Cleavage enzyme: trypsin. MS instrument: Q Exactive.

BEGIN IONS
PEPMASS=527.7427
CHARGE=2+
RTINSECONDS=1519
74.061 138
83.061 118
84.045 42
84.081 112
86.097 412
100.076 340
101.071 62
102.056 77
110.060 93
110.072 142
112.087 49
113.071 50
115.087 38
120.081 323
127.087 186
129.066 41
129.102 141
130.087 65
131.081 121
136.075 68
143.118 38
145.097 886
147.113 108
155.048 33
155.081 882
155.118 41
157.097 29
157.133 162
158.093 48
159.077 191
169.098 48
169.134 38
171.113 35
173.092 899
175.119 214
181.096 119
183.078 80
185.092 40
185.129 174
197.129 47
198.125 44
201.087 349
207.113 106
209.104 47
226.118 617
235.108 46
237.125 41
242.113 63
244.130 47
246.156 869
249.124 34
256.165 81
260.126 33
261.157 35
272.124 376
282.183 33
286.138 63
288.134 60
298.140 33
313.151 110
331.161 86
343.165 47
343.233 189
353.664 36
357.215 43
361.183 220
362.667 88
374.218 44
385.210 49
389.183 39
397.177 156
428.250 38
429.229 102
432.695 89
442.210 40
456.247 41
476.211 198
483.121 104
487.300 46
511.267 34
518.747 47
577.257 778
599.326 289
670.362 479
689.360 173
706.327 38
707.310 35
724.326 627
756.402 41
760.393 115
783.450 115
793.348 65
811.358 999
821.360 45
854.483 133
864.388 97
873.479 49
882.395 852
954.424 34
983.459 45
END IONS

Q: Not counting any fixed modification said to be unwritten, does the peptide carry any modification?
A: No.

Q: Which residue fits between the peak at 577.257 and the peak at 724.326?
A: Here the gap is 147.069, a match for phenylalanine (F) with its residue mass of 147.068.

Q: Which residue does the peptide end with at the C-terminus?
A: Arginine, symbol R.

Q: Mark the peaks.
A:
175.119: y1 +R
246.156: y2 +A
361.183: y3 +D
476.211: y4 +D
577.257: y5 +T
724.326: y6 +F
362.667: y6++
811.358: y7 +S
882.395: y8 +A
173.092: b2 +AT
244.130: b3 +A
331.161: b4 +S
158.093: y1-NH3
353.664: y6-H2O++
793.348: y7-H2O
397.177: y7-H2O++
864.388: y8-H2O
432.695: y8-H2O++
155.081: b2-H2O
226.118: b3-H2O
313.151: b4-H2O
145.097: a2
131.081: int. AS-CO
159.077: int. AS
207.113: int. SF-CO
235.108: int. SF
242.113: int. TAS-H2O
249.124: int. FT
260.126: int. TAS
74.061: immonium T
112.087: immonium R-NH3
120.081: immonium F

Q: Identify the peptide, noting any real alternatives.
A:
1) ATASFTDDAR (99%)

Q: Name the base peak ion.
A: What appears at m/z 811.358 is y7, namely the last 7 residues (SFTDDAR), charge 1+.

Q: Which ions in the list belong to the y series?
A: y1, y2, y3, y4, y5, y6, y7 and y8.